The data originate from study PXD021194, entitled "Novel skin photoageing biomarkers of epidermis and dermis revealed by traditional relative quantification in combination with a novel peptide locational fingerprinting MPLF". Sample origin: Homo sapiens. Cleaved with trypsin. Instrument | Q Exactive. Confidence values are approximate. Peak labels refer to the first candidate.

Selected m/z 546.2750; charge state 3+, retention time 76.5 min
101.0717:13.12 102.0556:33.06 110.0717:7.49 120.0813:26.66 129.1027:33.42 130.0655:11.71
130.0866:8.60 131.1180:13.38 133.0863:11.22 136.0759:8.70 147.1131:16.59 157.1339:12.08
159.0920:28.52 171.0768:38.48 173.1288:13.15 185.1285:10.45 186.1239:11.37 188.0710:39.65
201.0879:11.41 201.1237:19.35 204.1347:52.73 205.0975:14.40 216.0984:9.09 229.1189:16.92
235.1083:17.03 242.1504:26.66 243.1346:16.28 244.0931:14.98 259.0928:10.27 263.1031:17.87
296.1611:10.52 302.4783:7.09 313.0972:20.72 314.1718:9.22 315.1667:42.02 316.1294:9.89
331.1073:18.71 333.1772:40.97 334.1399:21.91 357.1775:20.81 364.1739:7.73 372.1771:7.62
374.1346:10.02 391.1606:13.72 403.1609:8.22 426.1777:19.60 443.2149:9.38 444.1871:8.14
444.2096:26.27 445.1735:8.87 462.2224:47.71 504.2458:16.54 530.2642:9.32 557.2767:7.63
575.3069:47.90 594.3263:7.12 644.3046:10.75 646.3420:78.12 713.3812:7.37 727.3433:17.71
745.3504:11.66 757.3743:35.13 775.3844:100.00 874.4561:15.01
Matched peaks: 147.11 is y1 +K, 204.13 is y2 +G, 333.18 is y3 +E, 462.22 is y4 +E, 575.31 is y5 +L, 646.34 is y6 +A, 775.38 is y7 +E, 874.46 is y8 +V, 242.15 is b2 +LQ, 357.18 is b3 +D, 504.25 is b4 +F, 129.10 is y1-H2O, 130.09 is y1-NH3, 186.12 is y2-H2O, 315.17 is y3-H2O, 444.21 is y4-H2O, 757.37 is y7-H2O, 557.28 is b5-H2O, 644.30 is b6-H2O, 745.35 is b7-H2O, 157.13 is internal AL-CO, 173.13 is internal TV-CO, 185.13 is internal AL, 201.09 is internal EA, 201.12 is internal TV, 216.10 is internal QD-CO, 229.12 is internal VE, 235.11 is internal DF-CO, 243.13 is internal LE, 244.09 is internal QD, 259.09 is internal EE, 263.10 is internal DF, 296.16 is internal EAL-H2O, 314.17 is internal EAL, 334.14 is internal DFA, 372.18 is internal LEE, 391.16 is internal QDF, 443.21 is internal EALE, 101.07 is imm Q, 102.06 is imm E, 120.08 is imm F
Suggested sequence: LQDFASTVEALEEGK [secure, 99%]
PTMs: none; Molecular formula: C71H113N17O27; Monoisotopic mass: 1635.7992 Da; Explained intensity: 74%; Backbone bonds with an ion: 11 of 14; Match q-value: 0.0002; Protein: Myosin-11 (MYH11, P35749); Position in protein: 1380-1394; Protein's organism: Homo sapiens; Observed mass: 1635.803 Da